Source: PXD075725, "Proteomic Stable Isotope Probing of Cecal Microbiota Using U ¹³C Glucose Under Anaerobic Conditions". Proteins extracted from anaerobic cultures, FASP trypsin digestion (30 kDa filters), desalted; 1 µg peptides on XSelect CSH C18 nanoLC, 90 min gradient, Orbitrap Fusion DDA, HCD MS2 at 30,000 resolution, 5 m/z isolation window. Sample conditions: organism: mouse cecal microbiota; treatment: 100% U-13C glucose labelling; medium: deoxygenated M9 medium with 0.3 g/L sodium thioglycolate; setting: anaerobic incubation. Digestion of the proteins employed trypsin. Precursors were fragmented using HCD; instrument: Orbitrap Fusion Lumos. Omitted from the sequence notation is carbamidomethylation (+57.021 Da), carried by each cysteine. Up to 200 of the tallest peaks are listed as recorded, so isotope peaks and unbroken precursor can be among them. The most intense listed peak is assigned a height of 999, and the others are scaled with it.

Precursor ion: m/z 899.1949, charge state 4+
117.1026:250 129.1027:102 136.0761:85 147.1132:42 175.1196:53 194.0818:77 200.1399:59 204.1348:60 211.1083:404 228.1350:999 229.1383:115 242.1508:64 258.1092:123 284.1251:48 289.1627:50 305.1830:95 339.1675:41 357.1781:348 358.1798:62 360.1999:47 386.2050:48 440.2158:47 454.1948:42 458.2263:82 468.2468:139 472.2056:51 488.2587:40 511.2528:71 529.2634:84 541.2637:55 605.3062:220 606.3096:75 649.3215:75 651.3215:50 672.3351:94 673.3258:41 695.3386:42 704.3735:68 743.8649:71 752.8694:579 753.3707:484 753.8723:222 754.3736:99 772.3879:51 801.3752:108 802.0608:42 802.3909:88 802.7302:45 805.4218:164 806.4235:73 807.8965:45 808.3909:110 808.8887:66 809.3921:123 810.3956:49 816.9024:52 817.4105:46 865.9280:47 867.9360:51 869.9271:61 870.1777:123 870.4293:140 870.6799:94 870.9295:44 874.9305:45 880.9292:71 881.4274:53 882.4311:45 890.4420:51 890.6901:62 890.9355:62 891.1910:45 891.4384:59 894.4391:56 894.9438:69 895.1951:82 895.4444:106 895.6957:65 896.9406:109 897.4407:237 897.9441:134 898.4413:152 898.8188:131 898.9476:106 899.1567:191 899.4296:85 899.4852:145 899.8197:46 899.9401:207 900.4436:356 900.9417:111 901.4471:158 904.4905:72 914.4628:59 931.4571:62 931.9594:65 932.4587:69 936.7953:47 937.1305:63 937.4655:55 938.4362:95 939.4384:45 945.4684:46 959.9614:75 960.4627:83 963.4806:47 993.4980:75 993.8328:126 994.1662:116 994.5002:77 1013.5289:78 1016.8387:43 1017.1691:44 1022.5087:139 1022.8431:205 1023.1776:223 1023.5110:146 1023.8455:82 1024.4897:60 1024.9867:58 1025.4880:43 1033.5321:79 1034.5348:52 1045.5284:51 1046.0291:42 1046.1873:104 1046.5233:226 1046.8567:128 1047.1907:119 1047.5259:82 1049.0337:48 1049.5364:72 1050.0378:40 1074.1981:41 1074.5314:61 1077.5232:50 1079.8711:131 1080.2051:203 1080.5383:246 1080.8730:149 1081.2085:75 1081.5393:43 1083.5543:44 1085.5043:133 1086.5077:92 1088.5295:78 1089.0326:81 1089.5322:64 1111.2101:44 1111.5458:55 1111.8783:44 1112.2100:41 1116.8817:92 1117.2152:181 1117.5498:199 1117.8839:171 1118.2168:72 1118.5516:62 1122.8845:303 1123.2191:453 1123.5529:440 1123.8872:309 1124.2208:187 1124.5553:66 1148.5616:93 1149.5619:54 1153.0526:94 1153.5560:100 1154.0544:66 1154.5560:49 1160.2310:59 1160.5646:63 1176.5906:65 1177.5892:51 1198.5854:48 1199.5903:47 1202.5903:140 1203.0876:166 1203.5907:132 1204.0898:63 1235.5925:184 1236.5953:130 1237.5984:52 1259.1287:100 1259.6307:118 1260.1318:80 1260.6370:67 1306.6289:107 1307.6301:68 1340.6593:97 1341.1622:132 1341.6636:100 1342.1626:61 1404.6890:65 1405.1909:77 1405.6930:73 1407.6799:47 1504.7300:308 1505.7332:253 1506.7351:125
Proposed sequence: VQETASGLQYIVEKEGTGAQPTASDEVTVHYTGK (very strong)
PTMs: none | Elemental formula: C155H245N41O57 | Calculated mass: 3592.7533 Da | Mass error: -0.8 ppm | Intensity explained: 69% | Observed mass: 3592.750 Da
Ion assignments: b2 at 228.1350, y14 2+ at 752.8694, y14 2+ isotope at 753.3707, y32 3+ isotope at 1123.2191, y32 3+ 2nd isotope at 1123.5529, b2-NH3 at 211.1083, b3 at 357.1781, y32 3+ 3rd isotope at 1123.8872, y14 at 1504.7300, y32 3+ at 1122.8845, y14 isotope at 1505.7332, y31 3+ 2nd isotope at 1080.5383, b9-NH3 at 897.4407, y30 3+ isotope at 1046.5233, y29 3+ 2nd isotope at 1023.1776, y14 2+ 2nd isotope at 753.8723, y5 at 605.3062, y29 3+ isotope at 1022.8431, y31 3+ isotope at 1080.2051, y11 at 1235.5925, y23 2+ isotope at 1203.0876, y7 at 805.4218, b9-NH3 isotope at 898.4413, y31 3+ 3rd isotope at 1080.8730, y29 3+ 3rd isotope at 1023.5110, y23 2+ at 1202.5903, y29 3+ at 1022.5087, y4 at 468.2468, y23 2+ 2nd isotope at 1203.5907, y25 2+ isotope at 1341.1622, y31 3+ at 1079.8711, y11 isotope at 1236.5953, y30 3+ 2nd isotope at 1046.8567, y28 3+ isotope at 993.8328, y14 2nd isotope at 1506.7351, int QE at 258.1092, y15-NH3 2+ 2nd isotope at 809.3921, y30 3+ 3rd isotope at 1047.1907, y24 2+ isotope at 1259.6307, y28 3+ 2nd isotope at 994.1662, b2 isotope at 229.1383, y15-NH3 2+ at 808.3909, y12 at 1306.6289, precursor-NH3 4+ 2nd isotope at 895.4444, y30 3+ at 1046.1873, y1-H2O at 129.1027, y25 2+ 2nd isotope at 1341.6636, y22 2+ isotope at 1153.5560, y24 2+ at 1259.1287, y14 2+ 3rd isotope at 754.3736, y25 2+ at 1340.6593, y3 at 305.1830, y22 2+ at 1153.0526, y10 at 1148.5616, y23 3+ isotope at 802.3909, immonium Y at 136.0761, b5 at 529.2634, y19 2+ isotope at 960.4627, b4 at 458.2263, precursor-NH3 4+ isotope at 895.1951, y21 2+ isotope at 1089.0326, y24 2+ 2nd isotope at 1260.1318, y9 at 1033.5321, y21 2+ at 1088.5295, y26 2+ isotope at 1405.1909, y28 3+ 3rd isotope at 994.5002, y19 2+ at 959.9614, y28 3+ at 993.4980, y5 isotope at 606.3096, y26 2+ 2nd isotope at 1405.6930, y7 isotope at 806.4235, y8 at 904.4905, b5-H2O at 511.2528, y17 2+ at 880.9292, y14-H2O 2+ at 743.8649, precursor-NH3 4+ at 894.9438, y18 2+ 2nd isotope at 932.4587, y6 at 704.3735, y12 isotope at 1307.6301, y24 2+ 3rd isotope at 1260.6370, y22 2+ 2nd isotope at 1154.0544, y15-NH3 2+ isotope at 808.8887, y18 2+ isotope at 931.9594, y26 2+ at 1404.6890, precursor-NH3 4+ 3rd isotope at 895.6957, y21 2+ 2nd isotope at 1089.5322, int LQ at 242.1508, y23 2+ 3rd isotope at 1204.0898, y26 3+ isotope at 937.1305, y18 2+ at 931.4571, b3 isotope at 358.1798, y25 2+ 3rd isotope at 1342.1626, y2 at 204.1348, y20 2+ at 1024.4897, a2 at 200.1399, b9 at 914.4628, y20 2+ isotope at 1024.9867, y26 3+ 2nd isotope at 937.4655, y10 isotope at 1149.5619, y17 2+ isotope at 881.4274, y15 2+ at 816.9024, y11 2nd isotope at 1237.5984, y9 isotope at 1034.5348, int PTASD at 472.2056, b20 2+ at 1045.5284, b10 at 1077.5232, y22 2+ 3rd isotope at 1154.5560, int SGLQ at 386.2050, b4-H2O at 440.2158, y13 at 1407.6799, y26 3+ at 936.7953, y15 2+ isotope at 817.4105, y23 3+ 2nd isotope at 802.7302, y15-H2O 2+ at 807.8965, y20 2+ 2nd isotope at 1025.4880, y13-H2O 2+ at 695.3386, y23 3+ at 802.0608, b20 2+ isotope at 1046.0291, y1 at 147.1132, b3-H2O at 339.1675